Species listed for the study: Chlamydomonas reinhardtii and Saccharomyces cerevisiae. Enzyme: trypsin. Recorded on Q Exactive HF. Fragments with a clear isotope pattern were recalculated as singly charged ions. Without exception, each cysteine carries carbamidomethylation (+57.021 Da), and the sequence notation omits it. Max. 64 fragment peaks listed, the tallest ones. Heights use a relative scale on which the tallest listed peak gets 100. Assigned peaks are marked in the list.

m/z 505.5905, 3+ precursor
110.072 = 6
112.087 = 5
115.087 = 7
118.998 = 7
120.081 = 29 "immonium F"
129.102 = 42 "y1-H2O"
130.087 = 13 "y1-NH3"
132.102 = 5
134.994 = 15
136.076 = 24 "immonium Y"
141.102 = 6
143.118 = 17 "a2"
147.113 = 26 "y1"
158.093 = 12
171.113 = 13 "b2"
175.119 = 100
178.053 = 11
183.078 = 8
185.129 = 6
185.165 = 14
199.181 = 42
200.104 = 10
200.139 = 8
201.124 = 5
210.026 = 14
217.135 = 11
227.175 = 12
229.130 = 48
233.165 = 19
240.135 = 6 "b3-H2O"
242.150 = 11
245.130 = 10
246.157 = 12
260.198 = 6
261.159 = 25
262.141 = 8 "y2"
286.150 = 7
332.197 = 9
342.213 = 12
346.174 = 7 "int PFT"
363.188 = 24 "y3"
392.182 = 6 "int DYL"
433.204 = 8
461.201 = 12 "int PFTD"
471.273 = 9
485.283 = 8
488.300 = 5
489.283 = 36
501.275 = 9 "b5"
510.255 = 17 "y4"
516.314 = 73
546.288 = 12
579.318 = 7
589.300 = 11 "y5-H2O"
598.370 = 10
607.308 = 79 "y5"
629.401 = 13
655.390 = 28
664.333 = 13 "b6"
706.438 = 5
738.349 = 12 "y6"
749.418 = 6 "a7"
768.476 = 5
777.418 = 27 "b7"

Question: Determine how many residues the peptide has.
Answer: 13 amino acid residues.

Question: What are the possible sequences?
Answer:
* VASKDYLMPFTDK - very strong

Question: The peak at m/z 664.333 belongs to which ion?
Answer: Ion b6 is the peak at m/z 664.333: the first 6 residues (VASKDY), charge 1+.

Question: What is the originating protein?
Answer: Probable mannosyltransferase KTR3 (KTR3, P38130, Saccharomyces cerevisiae), residues 60 to 72.